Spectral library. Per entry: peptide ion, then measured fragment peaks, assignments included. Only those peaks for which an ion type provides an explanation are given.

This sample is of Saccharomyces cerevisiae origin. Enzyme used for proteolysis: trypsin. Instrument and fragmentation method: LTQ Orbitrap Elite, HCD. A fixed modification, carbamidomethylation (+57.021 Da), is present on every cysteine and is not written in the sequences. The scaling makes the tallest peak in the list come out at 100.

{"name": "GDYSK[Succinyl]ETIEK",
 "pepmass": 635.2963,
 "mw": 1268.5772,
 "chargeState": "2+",
 "m_z": [136.08, 147.11, 173.06, 258.15, 276.16, 336.12, 389.24, 467.74, 490.29, 549.27, 619.33, 626.30, 847.44, 934.47, 1097.55],
 "ab": [70, 17, 13, 13, 19, 15, 18, 13, 19, 63, 48, 26, 39, 100, 14],
 "label": ["imm. Y", "y1", "b2", "y2-H2O", "y2", "b3", "y3", "y7++", "y4", "y8++", "y5", "p-H2O++", "y6", "y7", "y8"]}
Match confidence: 99%

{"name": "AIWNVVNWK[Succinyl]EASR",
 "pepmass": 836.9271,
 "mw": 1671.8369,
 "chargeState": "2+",
 "m_z": [157.13, 159.09, 262.15, 301.13, 371.21, 400.20, 462.23, 485.25, 499.27, 556.32, 567.29, 584.32, 690.35, 736.36, 744.87, 828.42, 876.42, 990.46, 1089.53, 1188.61, 1302.65, 1488.75],
 "ab": [11, 27, 16, 32, 14, 17, 13, 15, 8, 8, 14, 25, 15, 21, 37, 27, 26, 75, 100, 34, 36, 23],
 "label": ["a2", "imm. W", "y2", "internal WN", "b3", "internal WNV", "y4", "b4", "internal WNVV", "a5", "b5-NH3", "b5", "y5", "y11-NH3++", "y11++", "p-NH3++", "y6", "y7", "y8", "y9", "y10", "y11"]}
Match confidence: 99%